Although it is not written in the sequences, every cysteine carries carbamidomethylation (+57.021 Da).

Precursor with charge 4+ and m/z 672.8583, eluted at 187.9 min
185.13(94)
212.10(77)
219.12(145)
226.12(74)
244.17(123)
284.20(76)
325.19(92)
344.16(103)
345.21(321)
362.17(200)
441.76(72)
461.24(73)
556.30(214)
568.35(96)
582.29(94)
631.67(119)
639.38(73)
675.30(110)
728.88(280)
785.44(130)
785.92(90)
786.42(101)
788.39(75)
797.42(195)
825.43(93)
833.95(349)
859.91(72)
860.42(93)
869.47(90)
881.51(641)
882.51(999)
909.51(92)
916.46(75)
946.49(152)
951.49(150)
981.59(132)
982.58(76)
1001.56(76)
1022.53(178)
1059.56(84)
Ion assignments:
y3	345.21
y8	909.51
y13++	728.88
y15++	833.95
y15+++	556.30
y16++	869.47
b8	797.42
b10	951.49
b11	1022.53
y15-NH3++	825.43
internal-GAP	226.12
internal-PNI	325.19
internal-PNIEGA	582.29
Candidates, best first:
1. SKPNIEGAPGAPIGNTFQHVQSLPTK, 0.60
2. something unlisted, 0.40

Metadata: The sample was obtained from Homo sapiens. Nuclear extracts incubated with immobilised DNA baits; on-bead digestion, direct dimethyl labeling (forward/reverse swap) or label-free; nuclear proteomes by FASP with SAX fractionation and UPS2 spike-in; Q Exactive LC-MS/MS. Sample details: material: peripheral blood mononuclear cell nuclear extract; treatment: none (nuclear proteome); extract: nuclear extract, FASP digest; method: label-free, SAX fractionation; fraction: SAX pH 11. Fragmentation mode: HCD.